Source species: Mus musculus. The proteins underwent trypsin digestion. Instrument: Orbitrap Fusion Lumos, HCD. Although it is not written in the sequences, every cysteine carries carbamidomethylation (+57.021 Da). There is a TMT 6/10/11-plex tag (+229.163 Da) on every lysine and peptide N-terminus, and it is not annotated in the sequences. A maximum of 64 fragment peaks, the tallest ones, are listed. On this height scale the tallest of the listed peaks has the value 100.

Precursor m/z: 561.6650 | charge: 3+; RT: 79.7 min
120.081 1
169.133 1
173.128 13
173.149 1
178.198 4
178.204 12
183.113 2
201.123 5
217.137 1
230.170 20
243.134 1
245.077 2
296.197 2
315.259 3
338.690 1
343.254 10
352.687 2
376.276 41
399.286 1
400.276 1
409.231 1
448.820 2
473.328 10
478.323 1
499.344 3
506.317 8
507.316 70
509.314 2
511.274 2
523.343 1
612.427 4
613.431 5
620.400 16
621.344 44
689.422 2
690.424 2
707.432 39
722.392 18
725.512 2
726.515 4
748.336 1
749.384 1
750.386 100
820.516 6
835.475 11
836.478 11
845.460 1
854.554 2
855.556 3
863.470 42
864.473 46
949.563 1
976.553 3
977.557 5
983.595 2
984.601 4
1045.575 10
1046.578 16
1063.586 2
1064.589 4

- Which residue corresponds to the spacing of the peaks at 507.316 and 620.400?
  Gap of 113.084 observed, consistent with residue mass 113.084 for leucine or isoleucine (L/I).

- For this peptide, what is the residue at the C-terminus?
  That is lysine (K).

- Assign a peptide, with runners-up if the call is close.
  LYDEIISLMK (confidence 99%)

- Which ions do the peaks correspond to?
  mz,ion
173.128,IS-CO internal
183.113,IS-H2O internal
201.123,IS internal
230.170,whole tag
243.134,EI internal
245.077,DE internal
315.259,a(1)
343.254,b(1)
376.276,y(1)
478.323,a(2)
506.317,b(2)
507.316,y(2)
620.400,y(3)
621.344,b(3)
689.422,y(4)-H2O
707.432,y(4)
722.392,a(4)
750.386,b(4)
820.516,y(5)
835.475,a(5)
836.478,a(5) iso1
845.460,b(5)-H2O
863.470,b(5)
864.473,b(5) iso1
976.553,b(6)
1045.575,b(7)-H2O
1063.586,b(7)
Probably co-isolated: GIVLLEELLPK, charge 3, m/z 561.37; its peaks: b(2) 400.276, y(2) 473.328, b(3) 499.344, b(4) 612.427, b(5) 725.512, b(6) 854.554, b(7) 983.595